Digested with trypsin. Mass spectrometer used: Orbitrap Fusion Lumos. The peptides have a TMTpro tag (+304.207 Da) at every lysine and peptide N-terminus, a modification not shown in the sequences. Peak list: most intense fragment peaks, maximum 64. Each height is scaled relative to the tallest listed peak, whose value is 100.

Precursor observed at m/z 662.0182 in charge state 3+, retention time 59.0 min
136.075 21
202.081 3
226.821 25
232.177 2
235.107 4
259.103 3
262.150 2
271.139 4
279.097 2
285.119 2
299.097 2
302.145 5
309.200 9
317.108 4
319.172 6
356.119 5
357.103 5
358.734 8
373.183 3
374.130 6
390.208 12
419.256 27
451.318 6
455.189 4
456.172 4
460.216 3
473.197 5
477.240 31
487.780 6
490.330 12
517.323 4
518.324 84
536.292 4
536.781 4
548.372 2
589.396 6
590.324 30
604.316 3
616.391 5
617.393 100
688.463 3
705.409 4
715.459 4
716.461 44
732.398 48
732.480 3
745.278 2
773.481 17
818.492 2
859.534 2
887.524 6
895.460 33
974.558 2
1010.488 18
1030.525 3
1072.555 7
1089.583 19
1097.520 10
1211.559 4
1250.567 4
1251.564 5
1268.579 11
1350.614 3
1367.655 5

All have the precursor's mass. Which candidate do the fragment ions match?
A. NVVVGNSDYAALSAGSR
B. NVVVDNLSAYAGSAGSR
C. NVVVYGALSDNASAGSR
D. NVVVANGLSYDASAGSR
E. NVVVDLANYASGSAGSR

Result: A, NVVVGNSDYAALSAGSR. Count of matched b and y ions: 20 for A, 10 for B, 10 for C, 10 for D and 10 for E.

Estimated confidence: firm
Marked peaks: 617.393 b3 | 518.324 b2 | 732.398 y8 | 716.461 b4 | 895.460 y9 | 477.240 y5 | 590.324 y6 | 419.256 b1 | 136.075 Y immonium | 1089.583 b8 | 1010.488 y10 | 773.481 b5 | 490.330 a2 | 390.208 y4 | 1268.579 y13 | 1097.520 y11 | 1072.555 b8-NH3 | 589.396 a3 | 887.524 b6 | 319.172 y3 | 374.130 int GNSD | 1251.564 y13-NH3 | 1367.655 y14 | 302.145 y3-NH3 | 317.108 int NSD | 271.139 int VGN | 235.107 int YA | 1211.559 y12 | 1250.567 y13-H2O | 1350.614 y14-NH3 | 202.081 int NS | 373.183 y4-NH3 | 460.216 y5-NH3 | 688.463 a4 | 259.103 int GNS | 859.534 a6 | 279.097 int DY | 974.558 b7 | 299.097 int NSD-H2O | 262.150 y2